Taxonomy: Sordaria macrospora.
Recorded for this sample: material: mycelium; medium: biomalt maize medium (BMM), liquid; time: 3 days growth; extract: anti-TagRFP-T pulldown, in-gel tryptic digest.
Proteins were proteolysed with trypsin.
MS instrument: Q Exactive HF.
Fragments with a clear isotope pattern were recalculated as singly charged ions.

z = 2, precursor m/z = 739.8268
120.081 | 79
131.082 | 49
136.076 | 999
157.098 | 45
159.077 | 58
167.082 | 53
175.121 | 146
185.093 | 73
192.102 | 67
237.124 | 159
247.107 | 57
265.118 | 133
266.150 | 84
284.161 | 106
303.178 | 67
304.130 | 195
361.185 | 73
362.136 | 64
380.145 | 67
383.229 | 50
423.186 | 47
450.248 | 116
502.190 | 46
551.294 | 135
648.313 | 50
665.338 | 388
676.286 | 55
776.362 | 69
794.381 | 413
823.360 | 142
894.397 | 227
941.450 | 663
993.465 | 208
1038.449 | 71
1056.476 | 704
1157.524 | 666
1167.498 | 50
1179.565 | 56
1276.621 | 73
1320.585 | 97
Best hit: GTYTDFENTFQR [0.90]
Mods: none; Cleavages seen: 10 of 11; Protein: Fatty acid synthase subunit beta (SMACR_00840, A0A8S8ZKQ6); Residues: 1438-1449; Order taken from the database: G1-T2
Peaks accounted for: 136.076 Y immonium; 1056.476 y8; 1157.524 y9; 941.450 y7; 794.381 y6; 665.338 y5; 304.130 b3-H2O; 237.124 TY-CO internal; 175.121 y1; 551.294 y4; 265.118 TY internal; 450.248 y3; 1320.585 y10; 120.081 F immonium; 303.178 y2; 380.145 YTD internal; 362.136 YTD-H2O internal; 159.077 b2; 247.107 TY-H2O internal; 648.313 y5-NH3; 131.082 a2; 423.186 b4